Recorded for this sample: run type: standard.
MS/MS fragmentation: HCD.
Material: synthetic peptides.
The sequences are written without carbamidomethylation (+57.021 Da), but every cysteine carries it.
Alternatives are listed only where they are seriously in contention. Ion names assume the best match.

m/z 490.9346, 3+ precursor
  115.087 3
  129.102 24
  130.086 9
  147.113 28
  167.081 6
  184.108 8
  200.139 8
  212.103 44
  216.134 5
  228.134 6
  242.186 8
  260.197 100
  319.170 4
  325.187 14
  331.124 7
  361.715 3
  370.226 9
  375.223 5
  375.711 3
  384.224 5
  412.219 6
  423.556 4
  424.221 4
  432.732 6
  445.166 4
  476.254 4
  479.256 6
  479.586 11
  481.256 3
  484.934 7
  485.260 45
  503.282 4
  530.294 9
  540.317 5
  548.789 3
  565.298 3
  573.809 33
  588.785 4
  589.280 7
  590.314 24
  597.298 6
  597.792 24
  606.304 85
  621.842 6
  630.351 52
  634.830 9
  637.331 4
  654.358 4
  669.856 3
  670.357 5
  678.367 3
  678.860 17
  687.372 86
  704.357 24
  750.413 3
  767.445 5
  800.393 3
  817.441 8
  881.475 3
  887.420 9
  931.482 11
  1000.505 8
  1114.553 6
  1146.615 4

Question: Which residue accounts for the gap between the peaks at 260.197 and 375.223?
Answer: Delta = 115.026; match: aspartate (D) (residue mass 115.027).

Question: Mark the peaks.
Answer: 147.11 is y1 +K, 260.20 is y2 +I, 375.22 is y3 +D, 503.28 is y4 +Q, 590.31 is y5 +S, 704.36 is y6 +N, 817.44 is y7 +L, 931.48 is y8 +N, 530.29 is y9²⁺ +K, 1146.62 is y10 +S, 573.81 is y10²⁺, 630.35 is y11²⁺ +L, 687.37 is y12²⁺ +N, 212.10 is b2 +PN, 325.19 is b3 +L, 412.22 is b4 +S, 540.32 is b5 +K, 654.36 is b6 +N, 767.45 is b7 +L, 384.22 is b7²⁺, 881.48 is b8 +N, 548.79 is b10²⁺ +SQ, 606.30 is b11²⁺ +D, 129.10 is y1-H2O, 130.09 is y1-NH3, 242.19 is y2-H2O, 565.30 is y10-NH3²⁺, 621.84 is y11-NH3²⁺, 678.37 is y12-H2O²⁺, 678.86 is y12-NH3²⁺, 637.33 is b6-NH3, 319.17 is b6-NH3²⁺, 750.41 is b7-NH3, 375.71 is b7-NH3²⁺, 432.73 is b8-NH3²⁺, 597.30 is b11-H2O²⁺, 597.79 is b11-NH3²⁺, 184.11 is a2, 484.93 is parent-H2O³⁺, 485.26 is parent-NH3³⁺, 200.14 is internal NL-CO, 216.13 is internal SK, 228.13 is internal NL, 331.12 is internal SQD, 445.17 is internal NSQD

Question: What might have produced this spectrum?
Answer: PNLSKNLNSQDIK
Confidence in the match: 99%

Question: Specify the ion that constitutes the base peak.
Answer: For m/z 260.197, the assignment is y2: the last 2 residues (IK), charge 1+.

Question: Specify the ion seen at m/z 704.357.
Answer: m/z 704.357 is identified as y6, representing the last 6 residues (NSQDIK), charge 1+.

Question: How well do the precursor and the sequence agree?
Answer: Using the theoretical m/z of 490.9352, one obtains an error of -1.2 ppm.

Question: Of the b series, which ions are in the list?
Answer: b2, b3, b4, b5, b6, b7, b8, b10 and b11.